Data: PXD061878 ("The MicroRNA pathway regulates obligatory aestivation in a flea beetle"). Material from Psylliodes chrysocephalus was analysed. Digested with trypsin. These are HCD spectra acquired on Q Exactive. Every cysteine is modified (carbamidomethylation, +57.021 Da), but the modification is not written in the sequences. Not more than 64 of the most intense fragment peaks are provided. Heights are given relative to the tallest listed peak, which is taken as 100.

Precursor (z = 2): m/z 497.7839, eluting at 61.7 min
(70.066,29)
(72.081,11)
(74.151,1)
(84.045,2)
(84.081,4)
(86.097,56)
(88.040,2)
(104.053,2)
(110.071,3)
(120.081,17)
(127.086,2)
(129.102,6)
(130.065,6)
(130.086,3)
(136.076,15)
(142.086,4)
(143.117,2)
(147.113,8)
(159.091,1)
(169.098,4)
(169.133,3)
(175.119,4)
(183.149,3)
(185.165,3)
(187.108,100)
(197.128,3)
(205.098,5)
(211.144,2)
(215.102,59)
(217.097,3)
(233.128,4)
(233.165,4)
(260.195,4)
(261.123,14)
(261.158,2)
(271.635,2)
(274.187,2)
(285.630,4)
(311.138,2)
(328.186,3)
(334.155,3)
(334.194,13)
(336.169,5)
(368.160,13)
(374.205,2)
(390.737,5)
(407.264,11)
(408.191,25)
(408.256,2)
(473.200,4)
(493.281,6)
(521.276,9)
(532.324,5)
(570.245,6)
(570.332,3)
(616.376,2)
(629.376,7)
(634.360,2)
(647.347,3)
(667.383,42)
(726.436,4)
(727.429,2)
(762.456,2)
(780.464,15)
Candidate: DVLPYFIK - 0.90 / DVLPYFLK - 0.10
The sequence fits with Ile and with Leu.
Modifications: none; Chemical formula: C50H75N9O12; Calculated monoisotopic mass: 993.5535 Da; Precursor error: -0.3 ppm; Cleavages seen: 6 of 7; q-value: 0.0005; Precursor neutral mass: 993.553 Da; Order not fixed by the main ion series: D1-V2
Annotated peaks (top candidate): 70.066 = imm P, 72.081 = imm V, 84.081 = imm K-NH3, 86.097 = imm L/I, 88.040 = a1+, 120.081 = imm F, 129.102 = y1-H2O+, 130.086 = y1-NH3+, 136.076 = imm Y, 147.113 = y1+, 183.149 = internal-LP-CO, 187.108 = a2+, 211.144 = internal-LP, 215.102 = b2+, 233.128 = internal-PY-CO, 233.165 = internal-FI-CO, 260.195 = y2+, 261.123 = internal-PY, 261.158 = internal-FI, 311.138 = internal-YF, 328.186 = b3+, 334.194 = y5++, 374.205 = internal-LPY, 390.737 = y6++, 407.264 = y3+, 408.191 = internal-PYF, 521.276 = internal-LPYF, 570.332 = y4+, 667.383 = y5+, 780.464 = y6+